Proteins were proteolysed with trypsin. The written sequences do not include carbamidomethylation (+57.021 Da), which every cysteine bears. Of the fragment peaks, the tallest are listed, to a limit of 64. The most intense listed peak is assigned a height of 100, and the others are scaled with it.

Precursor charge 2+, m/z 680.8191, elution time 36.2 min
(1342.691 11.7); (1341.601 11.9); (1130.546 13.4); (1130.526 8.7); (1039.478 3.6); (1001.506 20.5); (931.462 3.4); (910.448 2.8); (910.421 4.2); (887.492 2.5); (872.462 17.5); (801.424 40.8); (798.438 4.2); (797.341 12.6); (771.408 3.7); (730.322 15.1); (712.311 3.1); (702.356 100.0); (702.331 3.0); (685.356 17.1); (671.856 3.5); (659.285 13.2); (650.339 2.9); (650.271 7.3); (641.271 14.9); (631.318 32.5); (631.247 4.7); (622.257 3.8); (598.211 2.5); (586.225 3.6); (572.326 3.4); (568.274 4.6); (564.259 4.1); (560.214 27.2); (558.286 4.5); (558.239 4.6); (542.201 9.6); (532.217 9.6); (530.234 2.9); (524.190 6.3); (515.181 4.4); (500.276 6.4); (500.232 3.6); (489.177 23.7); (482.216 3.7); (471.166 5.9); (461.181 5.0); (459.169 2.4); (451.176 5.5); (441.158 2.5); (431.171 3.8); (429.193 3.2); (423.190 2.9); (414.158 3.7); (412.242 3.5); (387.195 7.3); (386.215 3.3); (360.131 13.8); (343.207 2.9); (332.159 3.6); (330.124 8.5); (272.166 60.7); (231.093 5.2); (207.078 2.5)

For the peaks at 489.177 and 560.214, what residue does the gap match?
The residue matching the gap of 71.037 is alanine (A), residue mass 71.037.

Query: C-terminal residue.
It is arginine (R).

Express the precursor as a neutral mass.
1359.624 Da; that is (m/z − 1.00728) times 2.

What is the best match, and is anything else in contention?
#1 TEEEAVAMIDPR - 0.99

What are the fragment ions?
{"y2": 272.166, "y3": 387.195, "y4": 500.276, "y5": 631.318, "y6": 702.356, "y7": 801.424, "y8": 872.462, "y9": 1001.506, "y10": 1130.546, "b2": 231.093, "b4": 489.177, "b5": 560.214, "b6": 659.285, "b7": 730.322, "b4-H2O": 471.166, "b5-H2O": 542.201, "b6-H2O": 641.271, "b7-H2O": 712.311, "a7": 702.331, "int EEAV": 429.193, "int EEEA": 459.169}

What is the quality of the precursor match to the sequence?
The m/z calculates to 680.8243, so the error is -7.6 ppm.

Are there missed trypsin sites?
No.

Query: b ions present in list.
b2, b4, b5, b6 and b7.

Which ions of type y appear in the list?
y2, y3, y4, y5, y6, y7, y8, y9 and y10.